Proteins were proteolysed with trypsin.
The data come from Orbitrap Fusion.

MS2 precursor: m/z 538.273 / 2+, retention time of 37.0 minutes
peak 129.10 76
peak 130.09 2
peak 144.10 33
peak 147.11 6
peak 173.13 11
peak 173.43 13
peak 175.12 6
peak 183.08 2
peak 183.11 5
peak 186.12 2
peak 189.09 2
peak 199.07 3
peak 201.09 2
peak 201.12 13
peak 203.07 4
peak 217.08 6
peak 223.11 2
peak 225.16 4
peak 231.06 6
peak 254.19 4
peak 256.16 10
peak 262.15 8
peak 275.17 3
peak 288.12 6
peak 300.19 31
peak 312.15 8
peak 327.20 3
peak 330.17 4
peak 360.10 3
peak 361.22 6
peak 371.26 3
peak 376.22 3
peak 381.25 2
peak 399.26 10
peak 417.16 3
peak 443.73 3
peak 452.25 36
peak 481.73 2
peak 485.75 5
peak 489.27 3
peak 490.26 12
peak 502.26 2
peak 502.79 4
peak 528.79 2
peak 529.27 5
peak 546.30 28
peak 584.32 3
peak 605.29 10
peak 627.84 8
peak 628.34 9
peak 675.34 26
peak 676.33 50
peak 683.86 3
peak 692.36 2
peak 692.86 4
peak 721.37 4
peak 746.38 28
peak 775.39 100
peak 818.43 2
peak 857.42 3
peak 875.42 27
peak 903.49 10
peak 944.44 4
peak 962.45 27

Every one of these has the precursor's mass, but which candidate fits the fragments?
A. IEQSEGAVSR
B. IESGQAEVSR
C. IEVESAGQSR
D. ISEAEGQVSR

Choice D (ISEAEGQVSR).

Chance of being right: 0.99
Assignments: 746.38 y7; 546.30 y5; 962.45 y9; 875.42 y8; 675.34 y6; 201.12 b2; 173.13 a2; 312.15 b3-H2O; 262.15 y2; 361.22 y3; 288.12 internal-SEA; 175.12 y1; 183.11 b2-H2O; 944.44 y9-H2O; 330.17 b3; 857.42 y8-H2O; 489.27 y4; 417.16 internal-SEAE; 481.73 y9 2+